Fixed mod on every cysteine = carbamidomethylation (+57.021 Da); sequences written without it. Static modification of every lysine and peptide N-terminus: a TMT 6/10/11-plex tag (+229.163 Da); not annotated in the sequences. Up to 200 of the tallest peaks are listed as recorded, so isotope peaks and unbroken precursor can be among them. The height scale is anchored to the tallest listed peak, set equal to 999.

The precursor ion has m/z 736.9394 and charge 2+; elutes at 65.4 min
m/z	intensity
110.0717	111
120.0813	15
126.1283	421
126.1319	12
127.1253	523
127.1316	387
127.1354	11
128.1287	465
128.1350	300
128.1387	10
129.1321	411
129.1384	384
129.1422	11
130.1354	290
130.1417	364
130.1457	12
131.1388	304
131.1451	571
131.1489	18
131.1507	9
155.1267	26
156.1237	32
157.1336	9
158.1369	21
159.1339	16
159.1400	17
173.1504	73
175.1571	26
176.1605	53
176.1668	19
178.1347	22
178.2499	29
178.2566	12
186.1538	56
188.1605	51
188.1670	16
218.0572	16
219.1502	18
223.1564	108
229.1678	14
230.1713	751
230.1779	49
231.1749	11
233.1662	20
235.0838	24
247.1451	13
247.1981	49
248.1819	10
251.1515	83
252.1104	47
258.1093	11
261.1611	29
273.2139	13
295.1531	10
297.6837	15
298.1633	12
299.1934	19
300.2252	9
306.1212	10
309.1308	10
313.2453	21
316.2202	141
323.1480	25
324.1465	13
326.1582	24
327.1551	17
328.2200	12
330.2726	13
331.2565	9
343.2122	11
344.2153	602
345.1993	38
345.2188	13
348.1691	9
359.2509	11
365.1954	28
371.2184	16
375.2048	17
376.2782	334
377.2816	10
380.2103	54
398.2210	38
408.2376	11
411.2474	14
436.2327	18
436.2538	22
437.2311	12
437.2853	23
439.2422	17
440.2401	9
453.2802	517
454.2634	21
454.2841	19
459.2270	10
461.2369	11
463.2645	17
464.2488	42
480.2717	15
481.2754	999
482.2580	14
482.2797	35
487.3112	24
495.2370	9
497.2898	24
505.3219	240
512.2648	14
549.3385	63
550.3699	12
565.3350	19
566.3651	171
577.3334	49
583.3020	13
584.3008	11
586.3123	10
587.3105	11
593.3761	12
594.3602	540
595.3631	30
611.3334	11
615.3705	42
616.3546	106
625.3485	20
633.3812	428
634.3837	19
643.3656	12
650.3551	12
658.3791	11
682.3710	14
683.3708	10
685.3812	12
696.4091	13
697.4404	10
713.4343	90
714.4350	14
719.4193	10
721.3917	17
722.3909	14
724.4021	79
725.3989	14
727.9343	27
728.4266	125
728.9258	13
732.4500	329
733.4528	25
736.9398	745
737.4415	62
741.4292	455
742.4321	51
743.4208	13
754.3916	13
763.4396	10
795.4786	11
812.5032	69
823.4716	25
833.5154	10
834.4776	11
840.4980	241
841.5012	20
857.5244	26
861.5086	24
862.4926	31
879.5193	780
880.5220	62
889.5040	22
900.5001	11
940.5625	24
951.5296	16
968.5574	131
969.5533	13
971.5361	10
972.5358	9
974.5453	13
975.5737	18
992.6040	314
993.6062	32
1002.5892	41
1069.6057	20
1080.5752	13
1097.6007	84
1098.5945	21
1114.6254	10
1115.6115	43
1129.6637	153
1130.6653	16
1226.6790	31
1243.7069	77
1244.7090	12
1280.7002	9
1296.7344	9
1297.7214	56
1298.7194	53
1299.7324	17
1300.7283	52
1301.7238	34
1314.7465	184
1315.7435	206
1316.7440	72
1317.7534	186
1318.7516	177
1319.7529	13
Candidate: NHIFVQEK (99%)
PTMs: only the fixed ones | Chemical formula: C62[13C]8H111N15[15N]2O17 | Share of listed intensity explained: 83% | From protein: CRISPR-associated protein, CT1132 family (Dhaf_3938, B8FSG4) | Species: Desulfitobacterium hafniense | Precursor neutral mass: 1471.864 Da
Annotation: 110.0717 (H immonium), 120.0813 (F immonium), 126.1283 (reporter), 126.1319 (reporter), 127.1253 (reporter), 127.1316 (reporter), 127.1354 (reporter), 128.1287 (reporter), 128.1350 (reporter), 128.1387 (reporter), 129.1321 (reporter), 129.1384 (reporter), 129.1422 (reporter), 130.1354 (reporter), 130.1417 (reporter), 130.1457 (reporter), 131.1388 (reporter), 131.1451 (reporter), 131.1489 (reporter), 131.1507 (reporter), 219.1502 (internal-FV-CO), 223.1564 (internal-HI-CO), 230.1713 (tag ion), 231.1749 (tag ion isotope), 233.1662 (internal-IF-CO), 247.1451 (internal-FV), 251.1515 (internal-HI), 258.1093 (internal-QE), 261.1611 (internal-IF), 316.2202 (a(1)), 344.2153 (b(1)), 345.2188 (b(1) isotope), 359.2509 (y(1)-NH3), 371.2184 (b(4) 2+), 375.2048 (internal-FVQ), 376.2782 (y(1)), 377.2816 (y(1) isotope), 398.2210 (internal-HIF), 453.2802 (a(2)), 454.2841 (a(2) isotope), 463.2645 (b(2)-H2O), 464.2488 (b(2)-NH3), 481.2754 (b(2)), 482.2797 (b(2) isotope), 487.3112 (y(2)-H2O), 497.2898 (internal-HIFV), 505.3219 (y(2)), 565.3350 (y(7) 2+), 566.3651 (a(3)), 577.3334 (b(3)-NH3), 594.3602 (b(3)), 595.3631 (b(3) isotope), 615.3705 (y(3)-H2O), 616.3546 (y(3)-NH3), 633.3812 (y(3)), 634.3837 (y(3) isotope), 713.4343 (a(4)), 714.4350 (y(4)-H2O), 724.4021 (b(4)-NH3), 725.3989 (b(4)-NH3 isotope), 727.9343 (precursor-H2O 2+), 728.4266 (precursor-NH3 2+), 728.9258 (precursor-NH3 2+ isotope), 732.4500 (y(4)), 733.4528 (y(4) isotope), 736.9398 (precursor 2+), 737.4415 (precursor 2+ isotope), 741.4292 (b(4)), 742.4321 (b(4) isotope), 812.5032 (a(5)), 823.4716 (b(5)-NH3), 840.4980 (b(5)), 841.5012 (b(5) isotope), 861.5086 (y(5)-H2O), 862.4926 (y(5)-NH3), 879.5193 (y(5)), 880.5220 (y(5) isotope), 940.5625 (a(6)), 951.5296 (b(6)-NH3), 968.5574 (b(6)), 969.5533 (b(6) isotope), 975.5737 (y(6)-NH3), 992.6040 (y(6)), 993.6062 (y(6) isotope), 1069.6057 (a(7)), 1080.5752 (b(7)-NH3), 1097.6007 (b(7)), 1098.5945 (b(7) isotope), 1129.6637 (y(7)), 1130.6653 (y(7) isotope)

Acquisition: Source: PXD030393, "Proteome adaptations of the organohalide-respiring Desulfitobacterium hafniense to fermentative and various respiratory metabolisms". The sample comes from Desulfitobacterium hafniense DCB-2. The sample: strain: DCB-2; material: cells; extract: OFF-Gel peptide fraction; fraction: 09. The digesting enzyme was trypsin. Spectra were acquired by HCD fragmentation; the instrument was Orbitrap Fusion Lumos.